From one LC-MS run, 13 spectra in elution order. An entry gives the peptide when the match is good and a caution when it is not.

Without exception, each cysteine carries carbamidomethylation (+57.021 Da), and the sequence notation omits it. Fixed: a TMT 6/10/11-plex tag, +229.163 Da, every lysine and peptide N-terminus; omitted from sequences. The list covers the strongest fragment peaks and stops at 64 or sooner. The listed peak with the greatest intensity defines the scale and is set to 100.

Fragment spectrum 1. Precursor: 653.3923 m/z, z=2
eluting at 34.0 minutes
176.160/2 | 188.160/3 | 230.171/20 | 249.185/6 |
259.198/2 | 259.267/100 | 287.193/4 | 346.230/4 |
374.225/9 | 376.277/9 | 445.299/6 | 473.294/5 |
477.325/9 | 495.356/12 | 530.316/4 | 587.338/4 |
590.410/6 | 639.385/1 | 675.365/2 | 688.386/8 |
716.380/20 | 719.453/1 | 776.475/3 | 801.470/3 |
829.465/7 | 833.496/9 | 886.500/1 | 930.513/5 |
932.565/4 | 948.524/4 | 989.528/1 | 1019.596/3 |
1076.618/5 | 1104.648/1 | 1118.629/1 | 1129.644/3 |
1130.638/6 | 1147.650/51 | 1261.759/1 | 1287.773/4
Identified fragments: y1 (376.277); y2 (477.325); y3 (590.410); y4 (719.453); y5 (776.475); y6 (833.496); y7 (932.565); y8 (1019.596); b1 (287.193); b2 (374.225); b3 (473.294); b4 (530.316); b5 (587.338); b6 (716.380); b7 (829.465); b8 (930.513); a1 (259.198); a2 (346.230); a3 (445.299); a6 (688.386); a7 (801.470); whole tag (230.171)
First choice: GSVGGEITK (high, 99%)

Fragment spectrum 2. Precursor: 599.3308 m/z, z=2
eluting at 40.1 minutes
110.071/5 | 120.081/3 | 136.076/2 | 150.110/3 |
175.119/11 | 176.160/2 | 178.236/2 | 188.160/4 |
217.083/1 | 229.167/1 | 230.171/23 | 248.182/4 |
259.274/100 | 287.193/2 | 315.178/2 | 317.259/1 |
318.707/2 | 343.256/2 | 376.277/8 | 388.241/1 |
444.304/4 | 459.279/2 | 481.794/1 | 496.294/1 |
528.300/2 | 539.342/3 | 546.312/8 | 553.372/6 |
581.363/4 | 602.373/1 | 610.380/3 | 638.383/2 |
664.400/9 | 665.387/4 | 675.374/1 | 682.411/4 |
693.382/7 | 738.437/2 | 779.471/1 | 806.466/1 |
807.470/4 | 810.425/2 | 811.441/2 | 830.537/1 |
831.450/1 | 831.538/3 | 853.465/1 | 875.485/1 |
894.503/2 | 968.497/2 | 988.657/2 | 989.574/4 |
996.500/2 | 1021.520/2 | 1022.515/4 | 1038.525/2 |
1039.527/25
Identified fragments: y1 (175.119); b1 (287.193); b2 (388.241); b3 (459.279); b4 (546.312); b5 (693.382); b6 (806.466); b4-H2O (528.300); b5-H2O (675.374); b7-H2O (875.485); a5 (665.387); immonium F (120.081); whole tag (230.171); b6 isotope (807.470)
First choice: GTASFLSER at M+1 (fairly high, 90%)

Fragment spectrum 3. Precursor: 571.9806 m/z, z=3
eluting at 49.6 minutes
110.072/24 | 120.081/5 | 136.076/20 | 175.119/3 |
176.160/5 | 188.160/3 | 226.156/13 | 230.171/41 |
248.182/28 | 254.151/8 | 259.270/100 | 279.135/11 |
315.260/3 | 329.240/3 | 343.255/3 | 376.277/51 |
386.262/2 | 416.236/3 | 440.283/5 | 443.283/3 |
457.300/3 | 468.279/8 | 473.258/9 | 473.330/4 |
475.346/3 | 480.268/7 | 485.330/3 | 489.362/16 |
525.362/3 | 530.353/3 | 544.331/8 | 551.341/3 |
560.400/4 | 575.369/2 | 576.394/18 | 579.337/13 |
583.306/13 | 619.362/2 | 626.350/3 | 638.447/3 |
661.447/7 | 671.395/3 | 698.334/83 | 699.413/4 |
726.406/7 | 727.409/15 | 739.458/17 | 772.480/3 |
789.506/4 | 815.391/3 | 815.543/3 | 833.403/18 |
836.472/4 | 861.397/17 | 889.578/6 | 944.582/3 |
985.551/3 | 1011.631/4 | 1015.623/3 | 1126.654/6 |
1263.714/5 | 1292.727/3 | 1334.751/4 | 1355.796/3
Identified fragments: y1 (376.277); y2 (489.362); y3 (576.394); y4 (739.458); b2 (468.279); b3 (583.306); b4 (698.334); b5 (861.397); a2 (440.283); a5 (833.403); immonium H (110.072); immonium Y (136.076); whole tag (230.171)
First choice: THDDYIYSLK at M+1 (high, 99%)

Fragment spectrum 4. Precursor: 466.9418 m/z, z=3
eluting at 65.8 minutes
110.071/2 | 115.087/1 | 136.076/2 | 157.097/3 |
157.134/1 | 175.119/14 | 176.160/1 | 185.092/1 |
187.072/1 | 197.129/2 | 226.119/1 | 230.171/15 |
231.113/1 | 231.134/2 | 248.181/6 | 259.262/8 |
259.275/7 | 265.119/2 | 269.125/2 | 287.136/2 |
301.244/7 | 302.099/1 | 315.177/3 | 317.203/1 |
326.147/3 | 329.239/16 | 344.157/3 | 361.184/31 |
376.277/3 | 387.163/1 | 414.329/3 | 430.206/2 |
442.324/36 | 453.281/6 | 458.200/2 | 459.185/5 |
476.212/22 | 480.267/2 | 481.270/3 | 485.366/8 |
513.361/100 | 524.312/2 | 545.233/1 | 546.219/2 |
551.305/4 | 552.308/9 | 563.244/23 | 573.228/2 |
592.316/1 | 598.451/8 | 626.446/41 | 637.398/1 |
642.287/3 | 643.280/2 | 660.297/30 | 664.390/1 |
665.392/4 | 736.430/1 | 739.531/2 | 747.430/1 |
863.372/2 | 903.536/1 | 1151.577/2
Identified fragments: y1 (175.119); y3 (361.184); y4 (476.212); y5 (563.244); y6 (660.297); b1 (329.239); b2 (442.324); b3 (513.361); b4 (626.446); b5 (739.531); y2-NH3 (287.136); y3-NH3 (344.157); y4-H2O (458.200); y4-NH3 (459.185); y5-H2O (545.233); y5-NH3 (546.219); y6-H2O (642.287); a1 (301.244); a2 (414.329); a3 (485.366); a4 (598.451); PS-CO internal (157.097); PS internal (185.092); GE internal (187.072); N(deam)GE internal (302.099); whole tag (230.171)
First choice: VLAIIPSN(deam)GER (high, 99%)

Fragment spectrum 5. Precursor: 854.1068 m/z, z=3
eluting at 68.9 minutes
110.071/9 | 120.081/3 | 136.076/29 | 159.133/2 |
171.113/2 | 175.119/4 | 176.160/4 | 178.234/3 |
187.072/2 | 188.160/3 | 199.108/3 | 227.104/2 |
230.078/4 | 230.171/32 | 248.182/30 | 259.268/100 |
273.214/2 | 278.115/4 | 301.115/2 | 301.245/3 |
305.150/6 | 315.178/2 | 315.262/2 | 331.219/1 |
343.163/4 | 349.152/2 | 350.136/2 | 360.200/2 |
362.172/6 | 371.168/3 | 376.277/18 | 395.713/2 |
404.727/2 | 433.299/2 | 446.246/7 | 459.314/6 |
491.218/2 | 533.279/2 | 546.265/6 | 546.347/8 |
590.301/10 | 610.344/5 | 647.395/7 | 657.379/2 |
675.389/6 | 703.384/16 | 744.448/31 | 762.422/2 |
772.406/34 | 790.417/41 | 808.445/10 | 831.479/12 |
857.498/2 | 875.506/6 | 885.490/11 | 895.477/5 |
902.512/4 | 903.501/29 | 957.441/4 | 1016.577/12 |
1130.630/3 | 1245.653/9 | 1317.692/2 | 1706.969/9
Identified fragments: y1 (376.277); y3 (610.344); y5 (808.445); y5++ (404.727); y6 (895.477); b1 (331.219); b2 (446.246); b3 (533.279); b4 (590.301); b5 (703.384); b6 (790.417); b7 (903.501); b8 (1016.577); b9 (1130.630); b10 (1245.653); y2-CH4SO (459.314); y3-CH4SO (546.347); y4-CH4SO (647.395); y5-CH4SO (744.448); y6-CH4SO (831.479); y7-CH4SO (902.512); b6-H2O (772.406); b7-H2O (885.490); a5 (675.389); a6 (762.422); a7 (875.506); GL internal (171.113); DA internal (187.072); PT internal (199.108); ND internal (230.078); YN internal (278.115); NDA internal (301.115); IND internal (343.163); AYN internal (349.152); DAY internal (350.136); immonium Y (136.076); whole tag (230.171)
First choice: TDSGLSIINDAYNASPTSM(ox)K at M+1 (high, 98%)

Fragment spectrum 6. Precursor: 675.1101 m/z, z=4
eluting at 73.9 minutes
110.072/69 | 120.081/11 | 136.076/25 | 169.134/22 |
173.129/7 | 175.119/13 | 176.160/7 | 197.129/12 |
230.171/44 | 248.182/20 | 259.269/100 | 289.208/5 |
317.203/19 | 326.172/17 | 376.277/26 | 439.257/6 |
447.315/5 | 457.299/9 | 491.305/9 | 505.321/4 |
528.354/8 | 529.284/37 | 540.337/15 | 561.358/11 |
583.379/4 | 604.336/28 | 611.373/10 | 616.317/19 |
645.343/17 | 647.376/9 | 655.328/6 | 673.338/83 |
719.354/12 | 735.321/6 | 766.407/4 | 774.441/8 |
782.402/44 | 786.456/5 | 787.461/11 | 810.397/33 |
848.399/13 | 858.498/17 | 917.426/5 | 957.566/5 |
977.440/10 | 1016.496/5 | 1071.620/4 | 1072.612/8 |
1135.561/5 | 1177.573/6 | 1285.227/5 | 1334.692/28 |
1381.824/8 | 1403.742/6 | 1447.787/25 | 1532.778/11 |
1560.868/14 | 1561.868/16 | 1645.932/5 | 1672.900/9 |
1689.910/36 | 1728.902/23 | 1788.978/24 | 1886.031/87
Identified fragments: y1 (175.119); y5 (719.354); y6 (848.399); y7 (977.440); y8 (1334.692); y9 (1447.787); y10 (1560.868); y11 (1689.910); y12 (1788.978); y13 (1886.031); b1 (317.203); b3 (529.284); b4 (616.317); b5 (673.338); b6 (810.397); b9 (1135.561); b5-H2O (655.328); a1 (289.208); a5 (645.343); a6 (782.402); PV-CO internal (169.134); PV internal (197.129); PVE internal (326.172); PVEL internal (439.257); immonium H (110.072); immonium F (120.081); immonium Y (136.076); whole tag (230.171); y10 isotope (1561.868)
First choice: SPDSGHPVELIKEESYFFR at M+2 (high, 99%)

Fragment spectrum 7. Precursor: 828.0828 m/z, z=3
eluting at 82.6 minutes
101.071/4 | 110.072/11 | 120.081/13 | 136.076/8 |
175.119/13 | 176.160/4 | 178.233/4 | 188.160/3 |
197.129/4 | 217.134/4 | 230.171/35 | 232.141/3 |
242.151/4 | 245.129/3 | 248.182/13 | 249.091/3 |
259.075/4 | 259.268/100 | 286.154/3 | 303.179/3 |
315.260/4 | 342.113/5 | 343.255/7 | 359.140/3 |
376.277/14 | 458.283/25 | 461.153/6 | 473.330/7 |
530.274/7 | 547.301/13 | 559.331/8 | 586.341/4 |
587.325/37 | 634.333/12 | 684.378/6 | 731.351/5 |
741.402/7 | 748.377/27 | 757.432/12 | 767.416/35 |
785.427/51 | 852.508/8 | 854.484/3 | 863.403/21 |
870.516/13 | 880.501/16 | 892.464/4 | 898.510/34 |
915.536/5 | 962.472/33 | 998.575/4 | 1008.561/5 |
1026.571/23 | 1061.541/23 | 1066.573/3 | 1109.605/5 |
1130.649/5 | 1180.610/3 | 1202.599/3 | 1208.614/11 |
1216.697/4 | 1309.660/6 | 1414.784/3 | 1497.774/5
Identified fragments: y1 (175.119); y2 (232.141); y3 (303.179); y5 (547.301); y6 (634.333); y7 (748.377); y8 (863.403); y9 (962.472); y10 (1061.541); y11 (1208.614); y12 (1309.660); b1 (343.255); b2 (458.283); b3 (587.325); b4 (684.378); b5 (785.427); b6 (898.510); b7 (1026.571); y3-NH3 (286.154); y5-NH3 (530.274); y7-NH3 (731.351); b5-H2O (767.416); b6-H2O (880.501); b7-H2O (1008.561); b8-CH4SO (1109.605); a1 (315.260); a3 (559.331); a5 (757.432); a6 (870.516); a7 (998.575); PF-CO internal (217.134); LQ internal (242.151); PF internal (245.129); M(ox)T internal (249.091); immonium Q (101.071); immonium F (120.081); whole tag (230.171)
First choice: IDEPTLQM(ox)TFVVN(deam)NSPFAGR (high, 99%)

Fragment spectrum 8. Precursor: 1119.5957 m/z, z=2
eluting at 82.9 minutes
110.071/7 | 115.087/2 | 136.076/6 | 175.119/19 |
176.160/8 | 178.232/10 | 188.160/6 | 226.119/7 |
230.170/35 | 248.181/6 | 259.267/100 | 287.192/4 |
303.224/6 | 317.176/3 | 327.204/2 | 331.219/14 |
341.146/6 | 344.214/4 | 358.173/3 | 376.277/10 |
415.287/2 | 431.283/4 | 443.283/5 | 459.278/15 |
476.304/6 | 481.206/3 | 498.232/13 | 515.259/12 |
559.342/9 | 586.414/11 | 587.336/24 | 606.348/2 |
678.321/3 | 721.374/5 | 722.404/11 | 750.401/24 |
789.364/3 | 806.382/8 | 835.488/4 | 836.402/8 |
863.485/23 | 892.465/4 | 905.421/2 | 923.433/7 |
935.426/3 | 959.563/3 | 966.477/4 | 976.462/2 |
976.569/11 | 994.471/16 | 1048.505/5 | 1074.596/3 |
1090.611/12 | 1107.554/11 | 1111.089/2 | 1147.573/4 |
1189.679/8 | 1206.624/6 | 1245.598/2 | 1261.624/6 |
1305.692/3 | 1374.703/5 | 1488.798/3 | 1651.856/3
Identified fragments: y1 (175.119); y4 (515.259); y5 (678.321); y6 (806.382); y7 (935.426); y8 (1048.505); y9 (1147.573); y10 (1261.624); y11 (1374.703); b1 (331.219); b2 (459.278); b3 (587.336); b4 (750.401); b5 (863.485); b6 (976.569); b7 (1090.611); b8 (1189.679); y4-NH3 (498.232); a1 (303.224); a2 (431.283); a3 (559.342); a4 (722.404); a5 (835.488); PQ internal (226.119); LNV internal (327.204); PQD internal (341.146); immonium Y (136.076); whole tag (230.170)
First choice: TQQYLLNVLEQYPQDR at M+1 (high, 99%)

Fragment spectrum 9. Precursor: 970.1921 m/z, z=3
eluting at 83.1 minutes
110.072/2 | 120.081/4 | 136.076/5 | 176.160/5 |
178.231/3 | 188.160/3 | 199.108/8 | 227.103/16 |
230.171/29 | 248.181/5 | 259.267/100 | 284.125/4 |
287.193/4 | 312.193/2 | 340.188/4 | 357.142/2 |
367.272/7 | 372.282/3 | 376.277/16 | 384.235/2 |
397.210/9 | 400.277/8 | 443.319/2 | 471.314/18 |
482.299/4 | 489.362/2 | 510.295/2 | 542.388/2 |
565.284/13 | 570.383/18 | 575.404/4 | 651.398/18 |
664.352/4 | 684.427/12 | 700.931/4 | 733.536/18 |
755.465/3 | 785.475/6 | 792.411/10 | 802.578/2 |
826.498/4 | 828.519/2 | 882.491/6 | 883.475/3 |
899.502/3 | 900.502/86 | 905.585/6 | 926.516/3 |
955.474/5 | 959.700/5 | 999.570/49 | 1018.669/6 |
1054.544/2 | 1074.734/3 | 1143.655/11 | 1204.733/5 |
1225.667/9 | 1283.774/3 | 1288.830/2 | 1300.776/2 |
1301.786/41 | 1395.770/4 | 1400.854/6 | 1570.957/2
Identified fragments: y1 (376.277); y2 (489.362); y4 (959.700); y5 (1074.734); y7 (1288.830); b1 (287.193); b3 (565.284); b4 (664.352); b5 (792.411); b6 (955.474); b7 (1054.544); immonium F (120.081); immonium Y (136.076); whole tag (230.171)
First choice: GYDVQYVSN(deam)FTDVDDKLIK at M+1 (medium, 75%); else GYDVQYVSNFTDVDDKLIK at M+2 (very low, 10%)
Deamidation and a 13C precursor both add about 1 Da.

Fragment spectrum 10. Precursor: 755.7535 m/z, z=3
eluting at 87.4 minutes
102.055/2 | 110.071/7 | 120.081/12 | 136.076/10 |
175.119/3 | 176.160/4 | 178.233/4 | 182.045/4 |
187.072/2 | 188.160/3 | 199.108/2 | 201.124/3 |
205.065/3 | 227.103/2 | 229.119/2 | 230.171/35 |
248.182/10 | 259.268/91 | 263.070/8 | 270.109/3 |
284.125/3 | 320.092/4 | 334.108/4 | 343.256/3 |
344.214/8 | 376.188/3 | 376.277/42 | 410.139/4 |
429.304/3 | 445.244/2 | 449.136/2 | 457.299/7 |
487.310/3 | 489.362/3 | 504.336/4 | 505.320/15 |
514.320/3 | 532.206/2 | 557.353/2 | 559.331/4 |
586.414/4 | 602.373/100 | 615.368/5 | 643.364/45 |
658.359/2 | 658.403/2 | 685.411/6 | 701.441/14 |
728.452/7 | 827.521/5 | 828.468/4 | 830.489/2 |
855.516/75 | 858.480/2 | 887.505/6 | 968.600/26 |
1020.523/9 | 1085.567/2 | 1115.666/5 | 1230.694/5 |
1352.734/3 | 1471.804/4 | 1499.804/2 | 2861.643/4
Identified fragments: y1 (376.277); y2 (505.320); y3 (602.373); y4 (701.441); y5 (830.489); y6 (887.505); b1 (344.214); b2 (457.299); b3 (514.320); b4 (643.364); b6 (855.516); b7 (968.600); b8 (1115.666); b9 (1230.694); y2-H2O (487.310); y8-CH4SO (1085.567); b12-CH4SO (1499.804); a2 (429.304); a4 (615.368); a6 (827.521); GE internal (187.072); PE-CO internal (199.108); EV-CO internal (201.124); M(ox)G internal (205.065); PE internal (227.103); EV internal (229.119); DM(ox) internal (263.070); DM(ox)G internal (320.092); M(ox)GE internal (334.108); IFD internal (376.188); FDM(ox) internal (410.139); DM(ox)GE internal (449.136); immonium E (102.055); immonium F (120.081); whole tag (230.171)
First choice: NIGELVIFDM(ox)GEVPEK at M+1 (fairly high, 90%)

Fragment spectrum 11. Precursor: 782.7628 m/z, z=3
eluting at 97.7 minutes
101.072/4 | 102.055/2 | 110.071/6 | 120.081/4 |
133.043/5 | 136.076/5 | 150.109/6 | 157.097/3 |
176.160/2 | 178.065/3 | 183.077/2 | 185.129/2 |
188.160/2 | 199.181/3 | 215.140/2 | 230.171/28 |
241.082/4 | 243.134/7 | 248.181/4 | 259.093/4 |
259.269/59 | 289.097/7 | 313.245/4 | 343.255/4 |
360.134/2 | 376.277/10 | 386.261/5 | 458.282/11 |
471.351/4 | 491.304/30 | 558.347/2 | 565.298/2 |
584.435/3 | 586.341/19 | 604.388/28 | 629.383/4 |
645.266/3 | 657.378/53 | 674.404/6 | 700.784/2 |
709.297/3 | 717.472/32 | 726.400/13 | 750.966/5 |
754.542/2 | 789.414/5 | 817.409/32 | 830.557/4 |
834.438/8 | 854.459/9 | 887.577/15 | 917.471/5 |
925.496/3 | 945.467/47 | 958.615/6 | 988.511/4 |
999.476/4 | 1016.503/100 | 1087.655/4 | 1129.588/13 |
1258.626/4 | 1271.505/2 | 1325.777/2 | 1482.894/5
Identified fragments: y2 (491.304); y3 (604.388); y4 (717.472); y5 (830.557); y6 (887.577); y7 (958.615); y8 (1087.655); b1 (343.255); b2 (458.282); b3 (586.341); b4 (657.378); b5 (817.409); b6 (945.467); b7 (1016.503); b8 (1129.588); b9 (1258.626); b7-NH3 (999.476); a3 (558.347); a4 (629.383); a5 (789.414); a6 (917.471); a7 (988.511); AL internal (185.129); LE-CO internal (215.140); EE-H2O internal (241.082); LE internal (243.134); EE internal (259.093); CQ internal (289.097); QAC internal (360.134); IK internal (471.351); LIK internal (584.435); immonium Q (101.072); immonium E (102.055); immonium C(cam) (133.043); whole tag (230.171)
First choice: IDQACQALEEAGILIKD at M+1 (high, 99%)

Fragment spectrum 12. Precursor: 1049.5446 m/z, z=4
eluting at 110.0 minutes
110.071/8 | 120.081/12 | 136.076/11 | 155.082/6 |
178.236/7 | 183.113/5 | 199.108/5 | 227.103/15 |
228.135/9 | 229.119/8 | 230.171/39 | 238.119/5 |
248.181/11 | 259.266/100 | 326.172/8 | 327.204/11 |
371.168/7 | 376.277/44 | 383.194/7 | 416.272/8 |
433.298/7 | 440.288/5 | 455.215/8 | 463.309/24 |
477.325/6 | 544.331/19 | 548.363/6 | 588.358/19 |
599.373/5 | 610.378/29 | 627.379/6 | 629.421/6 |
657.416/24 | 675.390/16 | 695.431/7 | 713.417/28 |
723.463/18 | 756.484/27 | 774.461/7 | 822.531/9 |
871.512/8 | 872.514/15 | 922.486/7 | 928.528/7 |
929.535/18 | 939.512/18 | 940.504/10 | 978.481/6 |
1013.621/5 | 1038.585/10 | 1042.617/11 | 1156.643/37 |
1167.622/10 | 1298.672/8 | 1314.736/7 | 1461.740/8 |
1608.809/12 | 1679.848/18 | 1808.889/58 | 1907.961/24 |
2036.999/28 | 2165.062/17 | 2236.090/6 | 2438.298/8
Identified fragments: y1 (376.277); y3 (588.358); y4 (675.390); y5 (774.461); y9 (1156.643); b9 (1298.672); b10 (1461.740); b11 (1608.809); b12 (1679.848); b13 (1808.889); b14 (1907.961); b15 (2036.999); b16 (2165.062); b17 (2236.090); PGID internal (383.194); immonium F (120.081); immonium Y (136.076); whole tag (230.171)
First choice: MVLDRNPENYFAEVEQATFSPGTLVPGIDVSPDK at M+1 (fairly high, 90%)

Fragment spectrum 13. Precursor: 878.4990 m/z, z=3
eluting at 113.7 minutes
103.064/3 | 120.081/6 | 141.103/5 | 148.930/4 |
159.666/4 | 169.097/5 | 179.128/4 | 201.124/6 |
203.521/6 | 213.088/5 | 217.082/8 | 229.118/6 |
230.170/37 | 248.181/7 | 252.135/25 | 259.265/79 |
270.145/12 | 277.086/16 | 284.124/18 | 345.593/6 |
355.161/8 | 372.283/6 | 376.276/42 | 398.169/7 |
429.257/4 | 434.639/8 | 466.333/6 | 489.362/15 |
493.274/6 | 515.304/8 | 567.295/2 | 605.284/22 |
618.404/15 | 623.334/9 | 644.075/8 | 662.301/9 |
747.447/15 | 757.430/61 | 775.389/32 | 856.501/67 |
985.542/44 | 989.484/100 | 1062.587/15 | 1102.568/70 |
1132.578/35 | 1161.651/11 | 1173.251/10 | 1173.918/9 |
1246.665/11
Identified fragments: y1 (376.276); y2 (489.362); y3 (618.404); y4 (747.447); y7 (1062.587); y8 (1161.651); b3 (515.304); b5 (757.430); b6 (856.501); b7 (985.542); b8 (1132.578); a2 (372.283); whole tag (230.170)
First choice: GIDELVEM(ox)ILLVSEVEELK at M+1 (high, 99%)

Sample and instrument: The biological source of the sample is Bacillus subtilis PY79. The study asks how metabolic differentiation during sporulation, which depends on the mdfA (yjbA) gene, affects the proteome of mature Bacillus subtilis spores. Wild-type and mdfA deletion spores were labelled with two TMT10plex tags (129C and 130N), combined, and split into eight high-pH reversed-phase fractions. Experimental condition: strain: PY79; material: mature spores; extract: high pH reversed-phase peptide fraction; fraction: 4. Proteolysis was carried out with trypsin. Mass spectrometer: Orbitrap Fusion.